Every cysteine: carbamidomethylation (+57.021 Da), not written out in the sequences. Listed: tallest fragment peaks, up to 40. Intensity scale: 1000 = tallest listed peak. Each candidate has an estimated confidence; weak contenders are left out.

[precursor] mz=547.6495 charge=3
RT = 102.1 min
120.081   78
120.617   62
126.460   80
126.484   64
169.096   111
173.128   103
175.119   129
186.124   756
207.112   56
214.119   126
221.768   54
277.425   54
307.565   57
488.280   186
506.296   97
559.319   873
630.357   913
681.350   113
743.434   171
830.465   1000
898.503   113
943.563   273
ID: NVGSLNILSIAAELAR
Conf.: confident, 99%
Modifications: none
Elemental formula: C71H125N21O23
Calculated mass: 1639.9257 Da
Precursor error: +0.6 ppm
Intensity explained: 85%
Backbone bonds with an ion: 8 of 15
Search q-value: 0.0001
Protein: Dihydrolipoamide acetyltransferase component of pyruvate dehydrogenase complex (SMACR_04361, A0A8S9A1K4)
Location: 430-445
Protein's organism: Sordaria macrospora
Precursor neutral mass: 1639.927 Da
Order not fixed by the main ion series: N1-V2, G3-I7, E13-A15
Peak identities:
y1: 175.119
a2: 186.124
b2: 214.119
y4: 488.280
y5: 559.319
y6: 630.357
b7-NH3: 681.350
y7: 743.434
y8: 830.465
b9: 898.503
y9: 943.563

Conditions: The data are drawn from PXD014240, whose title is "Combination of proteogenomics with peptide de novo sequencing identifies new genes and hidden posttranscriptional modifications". The sample material stems from Sordaria macrospora. Sample conditions: strain: R19027 (wild type); genotype: wild type; genome: PRJNA391581; material: mycelium; time: 7 days; medium: BMM liquid medium; method: trypsin digestion, pH 8. Proteins were digested with trypsin.